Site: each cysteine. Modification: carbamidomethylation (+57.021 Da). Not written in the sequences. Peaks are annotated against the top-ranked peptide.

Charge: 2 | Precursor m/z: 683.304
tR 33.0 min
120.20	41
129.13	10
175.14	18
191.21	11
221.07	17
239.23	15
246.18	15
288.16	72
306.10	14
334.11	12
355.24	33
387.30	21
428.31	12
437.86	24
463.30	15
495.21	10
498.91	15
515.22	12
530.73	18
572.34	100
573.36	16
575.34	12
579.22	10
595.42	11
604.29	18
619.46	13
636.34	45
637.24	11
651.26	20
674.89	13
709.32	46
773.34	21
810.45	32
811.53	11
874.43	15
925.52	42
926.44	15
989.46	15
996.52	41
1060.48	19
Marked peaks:
mz,ion
175.14,y1 +R
246.18,y2 +A
579.22,y4 +WM[Oxidation]
636.34,y5 +G
773.34,y6 +H
387.30,y6 2+
874.43,y7 +T
437.86,y7 2+
989.46,y8 +D
495.21,y8 2+
1060.48,y9 +A
530.73,y9 2+
604.29,y10 2+ +F
306.10,b3 +GTF
595.42,y10-H2O 2+
288.16,b3-H2O
575.34,b6-H2O
120.20,Imm-F
637.24,y5 isotope
Proposed peptide: GTFADTHGWM[Oxidation]AR (prob. 99%)
Mods: oxidation on M10
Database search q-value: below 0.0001
Source protein: Branched-chain-amino-acid aminotransferase (ilvE, A0R066)
Protein positions: 355-366
Organism: Mycolicibacterium smegmatis
Precursor neutral mass: 1364.593 Da
Stretches of unproven order: G1-T2, W9-M10

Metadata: The sample under study is from Mycolicibacterium smegmatis. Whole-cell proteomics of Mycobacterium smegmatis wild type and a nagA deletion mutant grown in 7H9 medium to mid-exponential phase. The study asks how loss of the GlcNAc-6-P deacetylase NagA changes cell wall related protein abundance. Recorded for this sample: material: whole cells; medium: Middlebrook 7H9; time: mid-exponential phase (OD600 0.8); genotype: wild type. Proteins were subjected to digestion with trypsin. Instrument for these spectra: Orbitrap Fusion. MS2 resolution: low (0.5 m/z tolerance).